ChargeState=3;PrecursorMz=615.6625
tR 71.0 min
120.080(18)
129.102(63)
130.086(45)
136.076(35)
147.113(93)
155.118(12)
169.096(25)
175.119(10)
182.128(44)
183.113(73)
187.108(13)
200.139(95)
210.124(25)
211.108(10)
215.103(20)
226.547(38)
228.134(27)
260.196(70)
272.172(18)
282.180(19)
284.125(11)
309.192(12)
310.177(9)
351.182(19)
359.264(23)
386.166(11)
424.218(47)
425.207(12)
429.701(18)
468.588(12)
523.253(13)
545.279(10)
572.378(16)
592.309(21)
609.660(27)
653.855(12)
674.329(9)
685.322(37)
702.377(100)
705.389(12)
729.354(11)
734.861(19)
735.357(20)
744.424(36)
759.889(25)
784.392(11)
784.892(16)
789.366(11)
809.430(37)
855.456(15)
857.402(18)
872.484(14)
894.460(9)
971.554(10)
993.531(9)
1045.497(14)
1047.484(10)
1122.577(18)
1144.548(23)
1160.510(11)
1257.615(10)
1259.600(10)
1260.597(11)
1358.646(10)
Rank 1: QVVDPAIEVQGDNVVIK and a sodium ion in place of a proton (+21.982 Da), position not fixed by the fragments [probable]
Source protein: ABC-type dipeptide transport system, periplasmic component (Ferpe_0761, H9UBI5)
Protein positions: 178-194
Species: Fervidobacterium pennivorans
Ion assignments: {"129.10": "y1-H2O", "130.09": "y1-NH3", "147.11": "y1", "169.10": "int PA", "187.11": "int VD-CO", "200.14": "a2", "210.12": "b2-H2O", "211.11": "b2-NH3", "215.10": "int VD", "228.13": "b2", "260.20": "y2", "282.18": "int PAI", "284.13": "int DPA", "309.19": "b3-H2O", "310.18": "b3-NH3", "359.26": "y3", "386.17": "int GDNV", "424.22": "b4-H2O", "425.21": "b4-NH3", "572.38": "y5", "592.31": "b6-H2O", "609.66": "precursor-H2O 3+", "653.86": "y12 2+", "702.38": "y13 2+", "705.39": "b7-H2O", "744.42": "y7", "759.89": "y14 2+", "809.43": "y15 2+", "855.46": "y8-NH3", "857.40": "b8-NH3", "872.48": "y8", "971.55": "y9", "1122.58": "y10"}

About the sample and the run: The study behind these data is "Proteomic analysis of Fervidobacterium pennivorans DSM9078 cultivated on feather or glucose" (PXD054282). In terms of species, the sample is from Fervidobacterium pennivorans DSM 9078. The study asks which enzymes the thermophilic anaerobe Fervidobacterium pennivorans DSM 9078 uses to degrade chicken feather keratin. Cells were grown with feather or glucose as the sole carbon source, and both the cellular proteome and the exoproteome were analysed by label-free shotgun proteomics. Sample details: strain: DSM 9078; genome: CP003260. Proteolysis was carried out with trypsin. Recorded on Orbitrap Exploris 480.